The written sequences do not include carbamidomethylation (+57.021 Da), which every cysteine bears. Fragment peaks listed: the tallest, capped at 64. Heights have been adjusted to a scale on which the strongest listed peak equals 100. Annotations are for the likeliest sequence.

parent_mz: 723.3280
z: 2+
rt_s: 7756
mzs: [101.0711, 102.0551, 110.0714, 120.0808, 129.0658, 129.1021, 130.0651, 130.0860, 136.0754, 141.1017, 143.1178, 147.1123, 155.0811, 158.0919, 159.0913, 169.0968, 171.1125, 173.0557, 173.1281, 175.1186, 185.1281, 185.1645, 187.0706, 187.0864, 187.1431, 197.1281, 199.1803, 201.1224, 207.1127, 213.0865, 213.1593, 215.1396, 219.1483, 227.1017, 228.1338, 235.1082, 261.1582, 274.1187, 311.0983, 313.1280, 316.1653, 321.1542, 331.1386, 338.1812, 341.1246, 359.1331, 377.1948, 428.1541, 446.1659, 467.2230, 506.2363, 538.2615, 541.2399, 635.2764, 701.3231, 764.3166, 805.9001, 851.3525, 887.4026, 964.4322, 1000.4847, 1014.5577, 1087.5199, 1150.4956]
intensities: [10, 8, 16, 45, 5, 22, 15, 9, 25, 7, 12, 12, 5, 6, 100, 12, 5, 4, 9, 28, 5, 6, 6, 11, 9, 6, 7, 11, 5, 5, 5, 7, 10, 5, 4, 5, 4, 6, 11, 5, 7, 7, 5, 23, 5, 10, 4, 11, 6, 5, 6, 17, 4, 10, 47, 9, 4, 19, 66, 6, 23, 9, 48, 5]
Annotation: 102.0551 (immonium E), 136.0754 (immonium Y), 158.0919 (y1-NH3), 159.0913 (immonium W), 173.0557 (b2), 173.1281 (internal SL-CO), 175.1186 (y1), 201.1224 (internal SL), 207.1127 (internal YA-CO), 235.1082 (internal YA), 274.1187 (internal WS), 321.1542 (y2-NH3), 331.1386 (a3), 338.1812 (y2), 341.1246 (b3-H2O), 359.1331 (b3), 428.1541 (b4-H2O), 446.1659 (b4), 467.2230 (y3), 538.2615 (y4), 541.2399 (b5-H2O), 701.3231 (y5), 887.4026 (y6), 1000.4847 (y7), 1087.5199 (y8)
Peptide: DGWSLWYAEYR, probability 0.99
PTMs: none
Explained intensity: 57%
Backbone bonds with an ion: 9 of 10
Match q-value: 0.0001
Protein: Elongation factor 1-gamma (Eef1g, Q9D8N0)
Species: Mus musculus
Precursor neutral mass: 1444.641 Da
Residues whose order the peaks leave open: D1-G2

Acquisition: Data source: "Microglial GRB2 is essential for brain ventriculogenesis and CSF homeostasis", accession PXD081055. Taxon: Mus musculus. Digestion of the proteins employed trypsin. Data were collected with HCD fragmentation on Q Exactive Plus.